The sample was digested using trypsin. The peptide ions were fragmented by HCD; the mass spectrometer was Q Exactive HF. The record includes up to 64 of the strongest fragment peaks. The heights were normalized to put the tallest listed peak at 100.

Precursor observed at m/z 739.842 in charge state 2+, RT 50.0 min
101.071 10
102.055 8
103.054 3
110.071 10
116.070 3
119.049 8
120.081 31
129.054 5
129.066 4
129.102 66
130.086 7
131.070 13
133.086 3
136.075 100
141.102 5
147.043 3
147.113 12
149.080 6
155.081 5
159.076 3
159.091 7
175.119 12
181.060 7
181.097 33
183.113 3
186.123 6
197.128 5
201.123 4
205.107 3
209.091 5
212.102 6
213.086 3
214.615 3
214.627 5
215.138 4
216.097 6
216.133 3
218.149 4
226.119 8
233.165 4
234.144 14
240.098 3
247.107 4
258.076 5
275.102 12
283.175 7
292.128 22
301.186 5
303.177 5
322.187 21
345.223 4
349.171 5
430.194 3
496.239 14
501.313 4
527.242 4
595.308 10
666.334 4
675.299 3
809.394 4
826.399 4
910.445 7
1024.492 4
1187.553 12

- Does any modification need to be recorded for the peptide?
  Yes, the following: deamidation on N6.

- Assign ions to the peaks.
  m/z 147.113: y1
m/z 234.144: y2
m/z 349.171: y3
m/z 496.239: y4
m/z 595.308: y5
m/z 809.394: y7
m/z 910.445: y8
m/z 1024.492: y9
m/z 1187.553: y10
m/z 292.128: b2
m/z 129.102: y1-H2O
m/z 130.086: y1-NH3
m/z 216.133: y2-H2O
m/z 275.102: b2-NH3
m/z 216.097: int(NT)
m/z 430.194: int(NTN[Deamidated]V)
m/z 101.071: immonium Q
m/z 120.081: immonium F
m/z 136.075: immonium Y

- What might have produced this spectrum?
  - YQYNTN[Deamidated]VVFDSK (fairly high)

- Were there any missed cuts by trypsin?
  Zero missed sites.

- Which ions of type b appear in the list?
  b2.

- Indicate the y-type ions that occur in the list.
  y1, y2, y3, y4, y5, y7, y8, y9 and y10.

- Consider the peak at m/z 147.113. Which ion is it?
  m/z 147.113: y1, the last residue (K), charge 1+.